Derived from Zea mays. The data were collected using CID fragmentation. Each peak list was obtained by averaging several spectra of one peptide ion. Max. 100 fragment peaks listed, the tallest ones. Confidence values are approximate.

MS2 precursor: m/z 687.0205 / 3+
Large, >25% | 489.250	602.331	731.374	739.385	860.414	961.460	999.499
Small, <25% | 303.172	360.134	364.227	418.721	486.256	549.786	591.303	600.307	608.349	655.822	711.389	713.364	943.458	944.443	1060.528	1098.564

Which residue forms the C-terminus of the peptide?
That is arginine (R).

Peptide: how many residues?
It contains 16 residues.

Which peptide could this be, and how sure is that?
1) LLHPFMPYVTEELWQR (confidence 99%)

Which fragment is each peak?
303.172	y(2)
489.250	y(3)
602.331	y(4)
731.374	y(5)
860.414	y(6)
961.460	y(7)
1060.528	y(8)
364.227	b(3)
608.349	b(5)
739.385	b(6)
418.721	b(7)^2+
999.499	b(8)
1098.564	b(9)
549.786	b(9)^2+
600.307	b(10)^2+
713.364	y(5)-18
943.458	y(7)-18
591.303	b(10)-18^2+
655.822	b(11)-18^2+
711.389	a(6)
360.134	int. TEE